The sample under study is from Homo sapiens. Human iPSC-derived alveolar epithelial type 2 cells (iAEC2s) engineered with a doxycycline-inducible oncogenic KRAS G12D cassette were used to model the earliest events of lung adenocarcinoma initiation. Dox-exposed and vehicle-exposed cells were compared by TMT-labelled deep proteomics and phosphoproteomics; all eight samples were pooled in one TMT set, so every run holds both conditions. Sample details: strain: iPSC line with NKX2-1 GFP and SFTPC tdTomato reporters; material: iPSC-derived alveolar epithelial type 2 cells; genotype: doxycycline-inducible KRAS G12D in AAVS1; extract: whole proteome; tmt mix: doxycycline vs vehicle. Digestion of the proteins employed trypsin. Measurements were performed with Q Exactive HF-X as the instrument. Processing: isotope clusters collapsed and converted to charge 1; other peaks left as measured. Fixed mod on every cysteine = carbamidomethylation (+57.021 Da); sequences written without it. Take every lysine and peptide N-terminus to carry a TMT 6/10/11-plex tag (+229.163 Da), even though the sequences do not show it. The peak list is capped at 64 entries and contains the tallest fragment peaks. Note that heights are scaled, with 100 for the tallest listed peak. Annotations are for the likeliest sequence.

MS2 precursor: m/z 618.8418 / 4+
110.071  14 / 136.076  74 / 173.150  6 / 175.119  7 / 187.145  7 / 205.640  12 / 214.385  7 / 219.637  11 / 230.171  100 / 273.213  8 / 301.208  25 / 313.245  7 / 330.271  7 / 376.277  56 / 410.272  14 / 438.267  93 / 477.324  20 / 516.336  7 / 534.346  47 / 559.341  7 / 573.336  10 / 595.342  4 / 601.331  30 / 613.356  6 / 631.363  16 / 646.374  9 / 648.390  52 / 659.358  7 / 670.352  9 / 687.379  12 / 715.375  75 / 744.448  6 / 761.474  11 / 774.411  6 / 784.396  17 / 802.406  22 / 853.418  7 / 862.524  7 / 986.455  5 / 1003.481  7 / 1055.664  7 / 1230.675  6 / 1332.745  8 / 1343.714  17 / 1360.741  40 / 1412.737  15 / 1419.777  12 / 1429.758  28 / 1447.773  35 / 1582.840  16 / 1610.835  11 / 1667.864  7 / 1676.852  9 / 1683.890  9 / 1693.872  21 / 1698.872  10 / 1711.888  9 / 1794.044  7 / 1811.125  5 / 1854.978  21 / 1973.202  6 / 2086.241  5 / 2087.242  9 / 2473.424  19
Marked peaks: 376.277 [y1 +K], 477.324 [y2 +T], 534.346 [y3 +G], 648.390 [y4 +N], 761.474 [y5 +L], 862.524 [y6 +T], 301.208 [b1 +A], 438.267 [b2 +H], 219.637 [b2++], 601.331 [b3 +Y], 715.375 [b4 +N], 802.406 [b5 +S], 1003.481 [b7 +SN], 1360.741 [b8 +K], 1447.773 [b9 +S], 1610.835 [b10 +Y], 1711.888 [b11 +T], 516.336 [y3-H2O], 631.363 [y4-NH3], 744.448 [y5-NH3], 784.396 [b5-H2O], 986.455 [b7-NH3], 1343.714 [b8-NH3], 1429.758 [b9-H2O], 1693.872 [b11-H2O], 273.213 [a1], 410.272 [a2], 573.336 [a3], 687.379 [a4], 774.411 [a5], 1332.745 [a8], 1419.777 [a9], 1582.840 [a10], 1683.890 [a11], 559.341 [int(SNK)], 646.374 [int(SSNK)], 110.071 [Imm-H], 136.076 [Imm-Y], 230.171 [tag ion]
Plausible peptides:
  AHYNSSNKSYTLNGTK (confidence 0.99)
Modified residues: only the fixed ones
Precursor mass error: +0.2 ppm
Bonds covered: 14 of 15
Source protein: Glutaryl-CoA dehydrogenase, mitochondrial (GCDH, Q92947)
Organism: Homo sapiens
Order not shown by the fragments: S6-N7